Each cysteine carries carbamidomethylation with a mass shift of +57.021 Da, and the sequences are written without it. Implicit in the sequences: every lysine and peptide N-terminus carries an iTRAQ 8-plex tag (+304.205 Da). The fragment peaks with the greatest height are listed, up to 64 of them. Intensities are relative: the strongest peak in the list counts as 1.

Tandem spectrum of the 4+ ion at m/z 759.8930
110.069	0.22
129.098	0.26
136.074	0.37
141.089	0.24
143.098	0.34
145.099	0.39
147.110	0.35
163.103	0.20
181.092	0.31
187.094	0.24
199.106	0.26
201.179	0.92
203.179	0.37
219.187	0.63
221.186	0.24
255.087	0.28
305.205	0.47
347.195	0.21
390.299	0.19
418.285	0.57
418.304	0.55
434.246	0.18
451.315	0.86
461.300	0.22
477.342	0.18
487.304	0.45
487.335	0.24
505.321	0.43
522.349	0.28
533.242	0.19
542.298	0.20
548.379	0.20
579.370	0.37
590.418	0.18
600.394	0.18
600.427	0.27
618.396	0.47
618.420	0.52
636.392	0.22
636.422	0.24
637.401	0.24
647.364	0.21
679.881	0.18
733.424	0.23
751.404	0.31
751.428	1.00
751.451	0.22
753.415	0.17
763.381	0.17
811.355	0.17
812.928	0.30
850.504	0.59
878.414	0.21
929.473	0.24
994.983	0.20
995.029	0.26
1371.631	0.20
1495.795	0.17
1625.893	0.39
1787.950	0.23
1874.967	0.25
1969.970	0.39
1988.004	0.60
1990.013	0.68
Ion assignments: 451.315: y(1) +K | 522.349: y(2) +A | 579.370: y(3) +G | 636.392: y(4) +G | 751.428: y(5) +N(+0.98) | 850.504: y(6) +V | 418.304: b(1) +L | 505.321: b(2) +S | 618.420: b(3) +L | 679.881: b(10)^2+ | 1495.795: b(11) +H | 812.928: b(12)^2+ +E | 542.298: b(12)^3+ | 1787.950: b(13) +Y | 1874.967: b(14) +S | 994.983: b(15)^2+ +N | 600.394: b(3)-H2O | 929.473: b(14)-NH3^2+ | 390.299: a(1) | 477.342: a(2) | 590.418: a(3) | 110.069: immonium H | 136.074: immonium Y
Match: LSLPVGTDRDHEYSNPTVN(+0.98)GGAK
Certainty: 98%
Elemental formula: C117[13C]14H210N36[15N]2O44; Monoisotopic mass: 3035.5774 Da; Precursor mass error: -11.3 ppm; Explained intensity: 37%; Backbone bonds with an ion: 15 of 22; Residues the ladder does not order: P4-D10, P16-T17

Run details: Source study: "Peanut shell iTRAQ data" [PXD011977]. The biological material was derived from Arachis hypogaea. Experimental condition: run type: fraction series; material: shell; extract: high-pH reversed-phase peptide fraction; itraq channels: mixed treatment conditions. Enzyme: trypsin. The instrument used was TripleTOF 5600.